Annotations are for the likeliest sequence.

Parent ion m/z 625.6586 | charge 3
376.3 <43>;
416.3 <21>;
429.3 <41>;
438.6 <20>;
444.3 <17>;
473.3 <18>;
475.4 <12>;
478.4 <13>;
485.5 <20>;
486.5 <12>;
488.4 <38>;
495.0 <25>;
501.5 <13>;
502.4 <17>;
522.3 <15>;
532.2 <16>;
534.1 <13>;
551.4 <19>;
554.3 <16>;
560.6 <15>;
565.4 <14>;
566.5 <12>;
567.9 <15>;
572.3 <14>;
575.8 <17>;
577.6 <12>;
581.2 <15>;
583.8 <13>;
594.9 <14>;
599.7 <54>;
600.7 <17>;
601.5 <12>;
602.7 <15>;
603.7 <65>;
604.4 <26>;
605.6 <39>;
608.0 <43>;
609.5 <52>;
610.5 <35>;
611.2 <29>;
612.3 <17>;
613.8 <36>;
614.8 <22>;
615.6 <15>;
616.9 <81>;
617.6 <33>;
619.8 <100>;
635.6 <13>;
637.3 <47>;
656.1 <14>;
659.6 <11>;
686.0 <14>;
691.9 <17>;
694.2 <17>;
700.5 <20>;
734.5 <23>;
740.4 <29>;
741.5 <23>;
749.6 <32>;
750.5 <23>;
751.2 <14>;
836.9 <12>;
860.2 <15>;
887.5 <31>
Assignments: 488.4 y4+, 740.4 y6+, 887.5 y7+, 444.3 y7++, 551.4 y9++, 522.3 b2+, 637.3 b3+
Call: [+229.1629]-YEDHTIFHDISLR [0.99]
PTMs: a TMT 6/10/11-plex tag on the N-terminus; Taxon: Homo sapiens; Order not shown by the fragments: Y1-E2, T5-I6, H8-D9, I10-R13

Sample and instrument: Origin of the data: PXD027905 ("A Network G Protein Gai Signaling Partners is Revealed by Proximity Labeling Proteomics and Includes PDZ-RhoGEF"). The sample was taken from Homo sapiens. The digesting enzyme was trypsin. The mass spectrometer used was Orbitrap Fusion, with CID as the fragmentation method. Fragment tolerance: 0.5 m/z.